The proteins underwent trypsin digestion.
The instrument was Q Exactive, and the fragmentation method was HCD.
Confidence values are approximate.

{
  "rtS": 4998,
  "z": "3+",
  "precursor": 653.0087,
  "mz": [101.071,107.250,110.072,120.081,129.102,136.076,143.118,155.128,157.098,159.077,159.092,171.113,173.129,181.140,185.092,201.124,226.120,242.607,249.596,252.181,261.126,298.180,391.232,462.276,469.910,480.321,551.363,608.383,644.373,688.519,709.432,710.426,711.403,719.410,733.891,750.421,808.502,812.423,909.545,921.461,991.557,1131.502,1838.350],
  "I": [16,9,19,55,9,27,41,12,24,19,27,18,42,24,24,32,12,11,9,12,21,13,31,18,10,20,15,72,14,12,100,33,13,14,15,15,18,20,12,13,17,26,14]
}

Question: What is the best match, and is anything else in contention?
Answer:
  SPIYSHFSETVTGASVIR(+6.02) [99%]

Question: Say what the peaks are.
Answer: 181.14 is y(1) | 480.32 is y(4) | 551.36 is y(5) | 608.38 is y(6) | 709.43 is y(7) | 808.50 is y(8) | 909.55 is y(9) | 185.09 is b(2) | 298.18 is b(3) | 1131.50 is b(10)-H2O | 157.10 is a(2) | 159.08 is TG internal | 173.13 is TV-CO internal | 201.12 is TV internal | 110.07 is imm H | 120.08 is imm F | 136.08 is imm Y

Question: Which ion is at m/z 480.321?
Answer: m/z 480.321 represents y(4), namely the last 4 residues (SVIR), charge 1+.

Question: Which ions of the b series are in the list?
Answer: b2 and b3.

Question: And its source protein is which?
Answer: ATP-binding cassette sub-family C member 3 (ABCC3, O15438), residues 1145 to 1162.

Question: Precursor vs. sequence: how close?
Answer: Since the calculated m/z is 653.0089, the error works out to -0.3 ppm.